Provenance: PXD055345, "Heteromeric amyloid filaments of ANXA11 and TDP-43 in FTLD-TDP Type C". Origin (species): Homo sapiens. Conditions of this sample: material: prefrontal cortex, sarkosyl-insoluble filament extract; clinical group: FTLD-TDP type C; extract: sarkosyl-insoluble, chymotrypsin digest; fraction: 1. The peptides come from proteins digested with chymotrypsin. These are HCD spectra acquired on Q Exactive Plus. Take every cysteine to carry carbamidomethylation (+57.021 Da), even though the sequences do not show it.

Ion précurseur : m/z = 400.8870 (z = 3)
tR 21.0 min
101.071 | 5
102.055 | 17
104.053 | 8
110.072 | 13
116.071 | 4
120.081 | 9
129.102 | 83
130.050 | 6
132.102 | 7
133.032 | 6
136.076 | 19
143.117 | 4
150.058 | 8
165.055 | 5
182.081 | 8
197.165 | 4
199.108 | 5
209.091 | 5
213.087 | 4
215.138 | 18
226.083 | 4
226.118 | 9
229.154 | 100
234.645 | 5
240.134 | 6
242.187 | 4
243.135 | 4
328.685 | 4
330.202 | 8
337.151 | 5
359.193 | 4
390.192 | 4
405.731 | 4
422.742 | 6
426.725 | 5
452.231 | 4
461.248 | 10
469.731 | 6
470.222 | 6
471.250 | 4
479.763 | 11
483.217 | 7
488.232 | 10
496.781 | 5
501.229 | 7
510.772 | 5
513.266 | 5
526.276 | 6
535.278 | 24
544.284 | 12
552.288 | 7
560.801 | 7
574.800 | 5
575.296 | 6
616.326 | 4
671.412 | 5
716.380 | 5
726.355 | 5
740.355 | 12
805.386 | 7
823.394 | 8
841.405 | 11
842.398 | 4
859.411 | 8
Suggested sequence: IENKEEKTPL (0.99)
Mods: none | Chemical formula: C52H89N13O19 | Cleavages seen: 7 of 9 | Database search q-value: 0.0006 | Source protein: 26S proteasome non-ATPase regulatory subunit 10 (PSMD10, O75832) | Measured neutral mass: 1199.639 Da
What each peak is: 102.055 [immonium E], 132.102 [y1], 215.138 [a2], 229.154 [y2], 243.135 [b2], 330.202 [y3], 359.193 [internal-EKT], 422.742 [y7++], 471.250 [y8-NH3++], 479.763 [y8++], 488.232 [internal-EEKT], 501.229 [internal-ENKE], 526.276 [b9-H2O++], 535.278 [b9++], 544.284 [y9++], 716.380 [y6]